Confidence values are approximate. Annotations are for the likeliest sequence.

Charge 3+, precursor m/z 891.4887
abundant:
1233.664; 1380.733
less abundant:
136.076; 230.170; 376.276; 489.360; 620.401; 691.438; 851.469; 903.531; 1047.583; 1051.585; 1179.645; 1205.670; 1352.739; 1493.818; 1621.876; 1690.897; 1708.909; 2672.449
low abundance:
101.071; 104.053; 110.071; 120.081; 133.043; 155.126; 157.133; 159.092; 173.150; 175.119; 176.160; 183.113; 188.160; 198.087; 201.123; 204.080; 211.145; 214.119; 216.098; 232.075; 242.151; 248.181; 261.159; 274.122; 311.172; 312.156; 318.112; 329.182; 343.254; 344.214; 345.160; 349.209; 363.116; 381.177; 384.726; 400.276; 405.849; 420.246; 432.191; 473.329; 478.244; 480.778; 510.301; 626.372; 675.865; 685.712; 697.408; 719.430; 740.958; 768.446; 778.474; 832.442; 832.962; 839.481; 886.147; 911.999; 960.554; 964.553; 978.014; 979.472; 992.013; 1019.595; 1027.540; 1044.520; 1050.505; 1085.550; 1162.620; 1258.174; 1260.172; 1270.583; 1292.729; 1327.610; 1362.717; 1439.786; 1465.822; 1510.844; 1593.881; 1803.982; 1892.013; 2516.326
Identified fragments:
y1 +K[TMT6plex]	376.276
y2 +L	489.360
y3 +M	620.401
y4 +A	691.438
y5 +C[Carbamidomethyl]	851.469
y6 +L	964.553
y7 +S	1051.585
y8 +Q	1179.645
y9 +I	1292.729
y10 +F	1439.786
b1 +[TMT6plex]-N	344.214
b4 +SK[TMT6plex]D	903.531
b5 +G	960.554
b5 2+	480.778
b6 +S	1047.583
b7 +W	1233.664
b8 +F	1380.733
b9 +I	1493.818
b10 +Q	1621.876
b11 +S	1708.909
y8-NH3	1162.620
b8-H2O	1362.717
b11-H2O	1690.897
b12-H2O	1803.982
a6	1019.595
a7	1205.670
a8	1352.739
a9	1465.822
a10	1593.881
parent	2672.449
internal SL-H2O	183.113
internal QS-H2O	198.087
internal SL	201.123
internal C[Carbamidomethyl]A-CO	204.080
internal QS	216.098
internal C[Carbamidomethyl]A	232.075
internal IQ	242.151
internal FI	261.159
internal LC[Carbamidomethyl]	274.122
internal IQS-H2O	311.172
internal IQS	329.182
internal LC[Carbamidomethyl]A	345.160
internal C[Carbamidomethyl]AM	363.116
internal SLC[Carbamidomethyl]A	432.191
imm Q	101.071
imm M	104.053
imm F	120.081
imm C(cam)	133.043
imm W	159.092
intact tag	230.170
Candidate: [TMT6plex]-NSK[TMT6plex]DGSWFIQSLC[Carbamidomethyl]AMLK[TMT6plex] - 0.99
Molecular formula: C111[13C]12H197N26[15N]3O32S2
Monoisotopic mass: 2671.4434 Da
Error: +0.3 ppm
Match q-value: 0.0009
Species: Homo sapiens
Measured neutral mass: 2671.444 Da

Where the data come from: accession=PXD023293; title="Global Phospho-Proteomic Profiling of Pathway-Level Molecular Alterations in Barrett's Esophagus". Sample species: Homo sapiens. Sample conditions: material: esophageal biopsy; multiplexed: Barrett's esophagus, paired adjacent normal and non-Barrett's control biopsies. Digested with trypsin. Mass spectrometer: Q Exactive HF-X. Peaks come from MaxQuant's processed lists, in which most multiply charged fragments are given as 1+.